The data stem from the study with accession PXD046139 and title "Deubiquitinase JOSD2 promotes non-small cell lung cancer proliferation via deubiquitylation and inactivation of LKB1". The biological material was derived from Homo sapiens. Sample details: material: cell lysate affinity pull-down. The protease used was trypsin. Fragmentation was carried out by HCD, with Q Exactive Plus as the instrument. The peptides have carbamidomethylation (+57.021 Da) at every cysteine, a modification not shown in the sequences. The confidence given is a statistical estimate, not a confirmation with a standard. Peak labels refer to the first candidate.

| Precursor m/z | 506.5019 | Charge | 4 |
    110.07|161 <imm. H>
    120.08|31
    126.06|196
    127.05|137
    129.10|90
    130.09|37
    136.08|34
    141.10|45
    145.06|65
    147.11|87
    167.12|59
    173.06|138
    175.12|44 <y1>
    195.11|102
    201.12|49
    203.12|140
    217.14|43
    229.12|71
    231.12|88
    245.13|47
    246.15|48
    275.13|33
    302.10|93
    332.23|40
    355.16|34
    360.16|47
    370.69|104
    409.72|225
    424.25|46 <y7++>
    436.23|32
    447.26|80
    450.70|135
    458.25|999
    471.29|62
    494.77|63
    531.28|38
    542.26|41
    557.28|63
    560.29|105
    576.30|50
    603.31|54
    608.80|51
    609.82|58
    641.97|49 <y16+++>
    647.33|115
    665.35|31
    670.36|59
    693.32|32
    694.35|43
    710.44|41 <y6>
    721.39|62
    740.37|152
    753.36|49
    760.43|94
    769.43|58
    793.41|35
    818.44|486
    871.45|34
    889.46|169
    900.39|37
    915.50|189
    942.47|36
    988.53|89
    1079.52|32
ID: VSDHWALDDHHALHLTR 35%
Measured neutral mass: 2021.978 Da